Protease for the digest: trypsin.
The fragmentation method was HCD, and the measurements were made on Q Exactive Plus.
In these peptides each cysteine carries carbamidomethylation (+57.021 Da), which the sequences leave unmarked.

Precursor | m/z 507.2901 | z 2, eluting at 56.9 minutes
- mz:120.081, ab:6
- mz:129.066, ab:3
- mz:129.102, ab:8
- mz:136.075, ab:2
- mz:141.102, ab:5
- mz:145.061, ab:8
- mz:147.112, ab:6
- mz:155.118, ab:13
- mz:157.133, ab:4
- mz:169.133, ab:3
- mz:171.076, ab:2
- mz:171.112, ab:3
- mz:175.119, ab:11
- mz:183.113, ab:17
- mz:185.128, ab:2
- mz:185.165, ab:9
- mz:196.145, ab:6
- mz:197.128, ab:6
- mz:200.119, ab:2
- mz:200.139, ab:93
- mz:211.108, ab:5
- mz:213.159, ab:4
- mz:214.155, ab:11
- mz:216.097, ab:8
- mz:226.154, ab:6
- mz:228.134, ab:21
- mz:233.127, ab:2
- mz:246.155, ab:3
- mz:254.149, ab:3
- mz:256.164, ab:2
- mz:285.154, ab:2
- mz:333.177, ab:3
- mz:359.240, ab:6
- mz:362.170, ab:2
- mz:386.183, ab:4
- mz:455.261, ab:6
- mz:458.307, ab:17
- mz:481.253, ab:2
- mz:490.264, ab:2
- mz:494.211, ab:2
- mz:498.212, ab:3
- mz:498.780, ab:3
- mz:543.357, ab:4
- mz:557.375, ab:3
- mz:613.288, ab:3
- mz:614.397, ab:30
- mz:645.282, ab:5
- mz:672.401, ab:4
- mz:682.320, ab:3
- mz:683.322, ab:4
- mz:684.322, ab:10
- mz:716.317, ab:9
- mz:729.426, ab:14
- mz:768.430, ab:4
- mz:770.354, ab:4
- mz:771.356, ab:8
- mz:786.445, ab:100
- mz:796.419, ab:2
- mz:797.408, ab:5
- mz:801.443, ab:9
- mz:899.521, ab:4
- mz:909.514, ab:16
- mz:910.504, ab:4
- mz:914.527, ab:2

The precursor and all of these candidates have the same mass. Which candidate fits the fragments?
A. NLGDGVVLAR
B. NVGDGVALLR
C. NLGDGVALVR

A.

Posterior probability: 99%
Assigned peaks: [(786.445, "y8"), (200.139, "a2"), (614.397, "y6"), (228.134, "b2"), (458.307, "y4"), (729.426, "y7"), (175.119, "y1"), (185.165, "int(VL-CO)"), (359.240, "y3"), (211.108, "b2-NH3"), (768.430, "b8"), (213.159, "int(VL)"), (899.521, "y9"), (157.133, "int(LA-CO)"), (246.155, "y2"), (557.375, "y5"), (171.112, "int(LG)"), (498.780, "precursor-NH3 2+"), (285.154, "b3"), (256.164, "int(GVV)"), (185.128, "int(LA)")]